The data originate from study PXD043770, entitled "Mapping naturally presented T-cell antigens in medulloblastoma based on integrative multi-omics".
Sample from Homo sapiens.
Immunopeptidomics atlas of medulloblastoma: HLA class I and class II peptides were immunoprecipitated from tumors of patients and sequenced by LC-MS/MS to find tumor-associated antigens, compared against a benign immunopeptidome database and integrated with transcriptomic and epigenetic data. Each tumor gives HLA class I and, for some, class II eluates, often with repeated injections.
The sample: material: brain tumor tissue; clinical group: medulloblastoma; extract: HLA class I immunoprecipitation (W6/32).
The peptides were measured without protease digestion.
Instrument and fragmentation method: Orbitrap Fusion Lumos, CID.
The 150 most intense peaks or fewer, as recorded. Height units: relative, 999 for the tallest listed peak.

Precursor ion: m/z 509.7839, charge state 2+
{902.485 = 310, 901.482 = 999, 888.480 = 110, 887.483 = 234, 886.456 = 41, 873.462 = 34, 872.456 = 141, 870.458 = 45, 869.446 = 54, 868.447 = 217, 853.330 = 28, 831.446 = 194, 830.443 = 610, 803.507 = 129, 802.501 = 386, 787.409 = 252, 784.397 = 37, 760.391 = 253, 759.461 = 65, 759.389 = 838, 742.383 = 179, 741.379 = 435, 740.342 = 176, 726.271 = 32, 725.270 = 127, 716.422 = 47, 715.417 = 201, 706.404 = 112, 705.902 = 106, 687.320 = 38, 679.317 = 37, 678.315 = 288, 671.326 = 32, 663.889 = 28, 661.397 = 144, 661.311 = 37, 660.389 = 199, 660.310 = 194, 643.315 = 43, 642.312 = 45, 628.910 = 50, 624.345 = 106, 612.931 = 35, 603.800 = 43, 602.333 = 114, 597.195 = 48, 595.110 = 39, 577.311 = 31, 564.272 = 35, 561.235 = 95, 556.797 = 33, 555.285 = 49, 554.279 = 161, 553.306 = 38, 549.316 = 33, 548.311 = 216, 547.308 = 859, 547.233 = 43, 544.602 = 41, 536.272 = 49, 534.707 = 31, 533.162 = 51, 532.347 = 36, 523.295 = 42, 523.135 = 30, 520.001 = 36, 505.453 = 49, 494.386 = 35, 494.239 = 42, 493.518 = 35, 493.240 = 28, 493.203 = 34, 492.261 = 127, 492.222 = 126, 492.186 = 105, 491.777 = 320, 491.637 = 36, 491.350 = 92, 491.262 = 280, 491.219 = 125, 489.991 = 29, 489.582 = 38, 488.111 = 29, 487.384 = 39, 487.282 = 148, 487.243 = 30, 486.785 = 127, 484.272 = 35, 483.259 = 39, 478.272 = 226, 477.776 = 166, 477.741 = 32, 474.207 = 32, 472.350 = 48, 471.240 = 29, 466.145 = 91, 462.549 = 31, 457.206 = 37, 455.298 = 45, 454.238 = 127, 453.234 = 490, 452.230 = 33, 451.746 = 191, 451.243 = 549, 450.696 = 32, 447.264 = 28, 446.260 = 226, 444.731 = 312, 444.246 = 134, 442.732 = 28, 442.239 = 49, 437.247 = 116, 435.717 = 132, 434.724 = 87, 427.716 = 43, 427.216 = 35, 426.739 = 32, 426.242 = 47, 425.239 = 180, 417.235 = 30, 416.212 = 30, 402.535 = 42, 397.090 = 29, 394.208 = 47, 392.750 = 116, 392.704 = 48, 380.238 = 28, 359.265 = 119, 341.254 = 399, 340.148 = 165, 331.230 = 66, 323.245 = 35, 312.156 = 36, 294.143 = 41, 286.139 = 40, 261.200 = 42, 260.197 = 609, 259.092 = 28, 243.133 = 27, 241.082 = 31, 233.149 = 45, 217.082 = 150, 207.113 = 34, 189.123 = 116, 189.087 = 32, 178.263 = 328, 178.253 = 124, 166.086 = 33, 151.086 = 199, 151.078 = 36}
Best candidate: KLVNM[+15.9949]LDAV
Match probability: 99%
Chemical formula: C44H79N11O14S; Error: +0.4 ppm; Bond coverage: 6 of 8; Organism: Homo sapiens; Order taken from the database: K1-V3
What each peak is:
m/z 189.123: y2
m/z 286.139: y3-H2O
m/z 323.245: b3-H2O
m/z 341.254: b3
m/z 417.235: y4
m/z 442.239: b8-H2O++
m/z 442.732: b8-NH3++
m/z 451.243: b8++
m/z 451.746: b8++ 13C
m/z 455.298: b4
m/z 564.272: y5
m/z 602.333: b5
m/z 678.315: y6
m/z 679.317: y6 13C
m/z 715.417: b6
m/z 716.422: b6 13C
m/z 830.443: b7
m/z 831.446: b7 13C
m/z 872.456: y8-H2O
m/z 873.462: y8-H2O 13C
m/z 901.482: b8
m/z 902.485: b8 13C
Likely co-fragmented peptide: EEVITDAKL [z=2] - b2 259.092, y2 260.197, y4 446.260, y5 547.308, y6 660.389, b6 687.320, y7 759.461, b8 886.456